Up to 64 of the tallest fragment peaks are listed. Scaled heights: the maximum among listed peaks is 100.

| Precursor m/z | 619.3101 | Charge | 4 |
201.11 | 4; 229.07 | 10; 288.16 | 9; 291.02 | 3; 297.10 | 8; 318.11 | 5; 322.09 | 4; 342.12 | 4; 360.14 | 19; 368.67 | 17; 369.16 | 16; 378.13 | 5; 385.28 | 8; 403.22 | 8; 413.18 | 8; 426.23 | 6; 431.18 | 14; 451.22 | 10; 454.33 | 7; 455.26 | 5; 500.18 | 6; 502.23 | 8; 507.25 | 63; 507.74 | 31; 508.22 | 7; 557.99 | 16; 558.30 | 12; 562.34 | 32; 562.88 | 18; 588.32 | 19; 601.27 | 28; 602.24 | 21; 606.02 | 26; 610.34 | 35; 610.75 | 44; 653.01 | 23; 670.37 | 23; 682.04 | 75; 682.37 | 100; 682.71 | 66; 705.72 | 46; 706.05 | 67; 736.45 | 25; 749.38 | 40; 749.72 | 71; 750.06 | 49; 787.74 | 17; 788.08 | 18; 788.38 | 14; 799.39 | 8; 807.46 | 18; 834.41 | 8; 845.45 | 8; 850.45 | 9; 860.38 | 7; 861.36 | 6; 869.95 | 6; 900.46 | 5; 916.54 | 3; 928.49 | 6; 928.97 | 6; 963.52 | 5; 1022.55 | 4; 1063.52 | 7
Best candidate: LDMASTGNAGGAHNLTLNPGQGHLK [0.99]
Bonds covered: 12 of 24
Precursor neutral mass: 2473.211 Da
Order taken from the database: G7-N8, G10-T16, P19-Q21, G22-K25
Annotated peaks:
201.11 | 4 a2; 229.07 | 10 b2; 288.16 | 9 unassigned; 291.02 | 3 unassigned; 297.10 | 8 unassigned; 318.11 | 5 unassigned; 322.09 | 4 unassigned; 342.12 | 4 b3-18; 360.14 | 19 b3; 368.67 | 17 y7^2; 369.16 | 16 unassigned; 378.13 | 5 unassigned; 385.28 | 8 unassigned; 403.22 | 8 a4; 413.18 | 8 b4-18; 426.23 | 6 unassigned; 431.18 | 14 b4; 451.22 | 10 unassigned; 454.33 | 7 y4; 455.26 | 5 unassigned; 500.18 | 6 b5-18; 502.23 | 8 unassigned; 507.25 | 63 unassigned; 507.74 | 31 unassigned; 508.22 | 7 unassigned; 557.99 | 16 unassigned; 558.30 | 12 unassigned; 562.34 | 32 y17^3; 562.88 | 18 unassigned; 588.32 | 19 unassigned; 601.27 | 28 b6-18; 602.24 | 21 unassigned; 606.02 | 26 unassigned; 610.34 | 35 unassigned; 610.75 | 44 unassigned; 653.01 | 23 y20^3; 670.37 | 23 unassigned; 682.04 | 75 unassigned; 682.37 | 100 y21^3; 682.71 | 66 unassigned; 705.72 | 46 b15^2 or y22^3; 706.05 | 67 unassigned; 736.45 | 25 y7; 749.38 | 40 unassigned; 749.72 | 71 y23^3; 750.06 | 49 unassigned; 787.74 | 17 unassigned; 788.08 | 18 y24^3; 788.38 | 14 unassigned; 799.39 | 8 unassigned; 807.46 | 18 y16^2; 834.41 | 8 unassigned; 845.45 | 8 unassigned; 850.45 | 9 y8; 860.38 | 7 unassigned; 861.36 | 6 unassigned; 869.95 | 6 b18^2; 900.46 | 5 unassigned; 916.54 | 3 unassigned; 928.49 | 6 y19^2; 928.97 | 6 unassigned; 963.52 | 5 y9; 1022.55 | 4 y21^2; 1063.52 | 7 unassigned

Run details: Part of a biomining project studying planktonic and biofilm cells of acidophilic bacteria during bioleaching of chalcopyrite, with single and mixed species cultures and different inoculation orders. This dataset covers the proteome of planktonic Sulfobacillus thermosulfidooxidans cells. The digestion used trypsin. The instrument in this experiment was LTQ Orbitrap Elite. MS2 resolution: low (0.5 m/z tolerance).